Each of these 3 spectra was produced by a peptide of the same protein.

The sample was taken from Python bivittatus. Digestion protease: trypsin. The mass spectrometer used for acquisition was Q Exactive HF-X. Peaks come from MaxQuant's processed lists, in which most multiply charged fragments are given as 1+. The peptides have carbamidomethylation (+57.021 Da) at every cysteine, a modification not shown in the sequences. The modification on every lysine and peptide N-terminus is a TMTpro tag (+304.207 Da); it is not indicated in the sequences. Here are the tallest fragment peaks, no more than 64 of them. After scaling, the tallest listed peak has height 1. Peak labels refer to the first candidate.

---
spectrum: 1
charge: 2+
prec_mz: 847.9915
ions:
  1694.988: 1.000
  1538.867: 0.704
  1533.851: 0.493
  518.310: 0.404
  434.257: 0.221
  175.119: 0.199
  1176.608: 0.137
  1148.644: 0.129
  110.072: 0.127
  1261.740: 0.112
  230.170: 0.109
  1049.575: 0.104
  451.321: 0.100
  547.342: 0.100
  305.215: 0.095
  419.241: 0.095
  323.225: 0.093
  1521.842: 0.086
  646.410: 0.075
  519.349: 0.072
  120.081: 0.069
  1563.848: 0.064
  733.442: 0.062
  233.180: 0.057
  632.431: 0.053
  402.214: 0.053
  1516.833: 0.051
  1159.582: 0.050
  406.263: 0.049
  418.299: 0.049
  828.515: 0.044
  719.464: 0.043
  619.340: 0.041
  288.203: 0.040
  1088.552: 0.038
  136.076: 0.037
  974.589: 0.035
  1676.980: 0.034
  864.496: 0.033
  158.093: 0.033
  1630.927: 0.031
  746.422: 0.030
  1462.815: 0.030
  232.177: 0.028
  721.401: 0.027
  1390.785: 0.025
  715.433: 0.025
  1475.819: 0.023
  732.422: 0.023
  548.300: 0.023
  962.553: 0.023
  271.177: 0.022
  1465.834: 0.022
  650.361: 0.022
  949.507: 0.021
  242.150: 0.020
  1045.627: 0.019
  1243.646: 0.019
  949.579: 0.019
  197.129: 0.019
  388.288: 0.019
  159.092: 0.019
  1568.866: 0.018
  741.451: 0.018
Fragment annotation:
175.119 y1+ +R
288.203 y2+ +L
650.361 y5+ +SFQ
721.401 y6+ +A
1049.575 y9+ +SLQ
1148.644 y10+ +V
1261.740 y11+ +I
434.257 b1+ +E
547.342 b2+ +I
646.410 b3+ +V
733.442 b4+ +S
974.589 b6+ +LQ
1045.627 b7+ +A
158.093 y1-NH3+
271.177 y2-NH3+
715.433 b4-H2O+
828.515 b5-H2O+
406.263 a1+
519.349 a2+
1694.988 prec+
120.081 immonium F
305.215 whole tag
Match: EIVSLQASFQLR
Conf.: 0.99

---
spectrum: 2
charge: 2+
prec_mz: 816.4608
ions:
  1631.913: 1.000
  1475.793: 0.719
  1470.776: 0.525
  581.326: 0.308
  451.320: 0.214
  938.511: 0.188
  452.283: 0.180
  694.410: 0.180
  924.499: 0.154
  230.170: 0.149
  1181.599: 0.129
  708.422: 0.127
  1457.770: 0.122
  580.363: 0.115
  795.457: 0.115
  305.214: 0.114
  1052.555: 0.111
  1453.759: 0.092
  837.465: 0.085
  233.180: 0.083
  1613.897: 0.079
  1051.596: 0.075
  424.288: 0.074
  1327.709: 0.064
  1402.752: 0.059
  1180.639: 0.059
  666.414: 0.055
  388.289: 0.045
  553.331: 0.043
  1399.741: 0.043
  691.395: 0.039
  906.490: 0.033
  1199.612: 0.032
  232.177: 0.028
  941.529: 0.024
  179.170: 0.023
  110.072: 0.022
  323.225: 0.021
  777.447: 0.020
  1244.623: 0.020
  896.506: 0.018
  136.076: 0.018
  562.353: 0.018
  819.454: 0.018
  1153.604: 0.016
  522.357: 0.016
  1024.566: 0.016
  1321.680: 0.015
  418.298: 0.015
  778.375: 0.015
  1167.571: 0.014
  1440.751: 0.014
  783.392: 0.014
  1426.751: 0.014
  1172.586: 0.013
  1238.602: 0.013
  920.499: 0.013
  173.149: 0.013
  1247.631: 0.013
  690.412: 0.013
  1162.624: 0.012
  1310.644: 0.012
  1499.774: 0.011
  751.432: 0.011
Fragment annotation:
451.320 y1+ +K
580.363 y2+ +E
708.422 y3+ +Q
837.465 y4+ +E
938.511 y5+ +T
1051.596 y6+ +I
1180.639 y7+ +E
452.283 b1+ +F
581.326 b2+ +E
694.410 b3+ +I
795.457 b4+ +T
924.499 b5+ +E
1052.555 b6+ +Q
1181.599 b7+ +E
562.353 y2-H2O+
690.412 y3-H2O+
691.395 y3-NH3+
819.454 y4-H2O+
920.499 y5-H2O+
1162.624 y7-H2O+
777.447 b4-H2O+
906.490 b5-H2O+
424.288 a1+
553.331 a2+
666.414 a3+
896.506 a5+
1024.566 a6+
1153.604 a7+
1631.913 prec+
305.214 whole tag
Match: FEITEQEK
Conf.: 0.99

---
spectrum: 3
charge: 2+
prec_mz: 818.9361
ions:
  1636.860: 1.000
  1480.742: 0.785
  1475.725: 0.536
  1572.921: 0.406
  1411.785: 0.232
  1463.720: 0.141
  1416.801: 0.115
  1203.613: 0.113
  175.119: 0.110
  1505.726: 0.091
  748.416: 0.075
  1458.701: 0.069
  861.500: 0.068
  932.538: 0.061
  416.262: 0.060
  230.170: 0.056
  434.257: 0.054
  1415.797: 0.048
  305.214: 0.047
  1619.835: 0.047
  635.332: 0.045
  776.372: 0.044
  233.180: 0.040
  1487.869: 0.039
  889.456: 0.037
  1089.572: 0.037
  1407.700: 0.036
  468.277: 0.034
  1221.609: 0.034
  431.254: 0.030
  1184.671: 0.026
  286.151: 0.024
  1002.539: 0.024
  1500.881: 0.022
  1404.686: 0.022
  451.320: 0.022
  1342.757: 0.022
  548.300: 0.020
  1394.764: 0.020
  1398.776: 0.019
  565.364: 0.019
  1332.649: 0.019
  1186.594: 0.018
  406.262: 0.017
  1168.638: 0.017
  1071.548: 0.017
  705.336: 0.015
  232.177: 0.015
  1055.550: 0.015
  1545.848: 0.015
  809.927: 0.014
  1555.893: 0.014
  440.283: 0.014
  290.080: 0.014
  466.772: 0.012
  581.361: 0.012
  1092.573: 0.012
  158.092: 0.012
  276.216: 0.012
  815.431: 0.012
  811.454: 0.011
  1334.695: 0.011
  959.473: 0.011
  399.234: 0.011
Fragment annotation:
175.119 y1+ +R
416.262 y3+ +LQ
705.336 y5+ +CE
776.372 y6+ +A
889.456 y7+ +L
1002.539 y8+ +L
1089.572 y9+ +S
1203.613 y10+ +N
434.257 b1+ +E
548.300 b2+ +N
635.332 b3+ +S
748.416 b4+ +L
861.500 b5+ +L
932.538 b6+ +A
1092.573 b7+ +C
1221.609 b8+ +E
1334.695 b9+ +L
158.092 y1-NH3+
286.151 y2-NH3+
399.234 y3-NH3+
1186.594 y10-NH3+
406.262 a1+
809.927 prec-H2O++
1636.860 prec+
305.214 whole tag
Match: ENSLLACELQR
Conf.: 0.99

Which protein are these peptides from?
Sarcolemmal membrane-associated protein (SLMAP, A0A9F2QB94).

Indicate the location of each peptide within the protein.
EIVSLQASFQLR (647-658), ENSLLACELQR (697-707), FEITEQEK (786-793).

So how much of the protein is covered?
Coverage by residue: 31 of 845 (4%).